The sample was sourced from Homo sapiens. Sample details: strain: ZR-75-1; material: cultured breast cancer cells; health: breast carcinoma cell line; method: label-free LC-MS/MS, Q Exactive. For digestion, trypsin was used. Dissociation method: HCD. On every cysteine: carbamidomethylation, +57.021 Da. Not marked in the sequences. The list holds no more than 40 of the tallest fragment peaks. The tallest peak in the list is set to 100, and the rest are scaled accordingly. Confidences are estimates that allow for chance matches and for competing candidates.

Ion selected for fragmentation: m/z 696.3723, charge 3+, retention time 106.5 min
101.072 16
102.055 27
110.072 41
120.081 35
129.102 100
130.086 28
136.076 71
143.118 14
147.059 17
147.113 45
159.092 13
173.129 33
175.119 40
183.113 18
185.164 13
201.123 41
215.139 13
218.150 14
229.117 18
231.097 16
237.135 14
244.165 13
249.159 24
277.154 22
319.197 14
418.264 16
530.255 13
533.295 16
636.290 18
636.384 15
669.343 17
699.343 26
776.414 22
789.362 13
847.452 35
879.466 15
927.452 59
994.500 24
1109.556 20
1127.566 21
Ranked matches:
1. LDAGRLEGDLSLADKDVTAK: weak
2. LDGARLEGDLSLADKDVTAK: weak
More than one peptide fits the precursor and some of the fragments.
What each peak is (top candidate): immonium E 102.055 | y(1)-18 129.102 | y(1)-17 130.086 | y(1) 147.113 | a(2) 201.123 | y(2) 218.150 | b(2) 229.117 | y(3) 319.197 | y(4) 418.264 | y(5) 533.295 | y(7) 776.414 | y(8) 847.452 | b(9) 927.452 | b(11)-18 1109.556 | b(11) 1127.566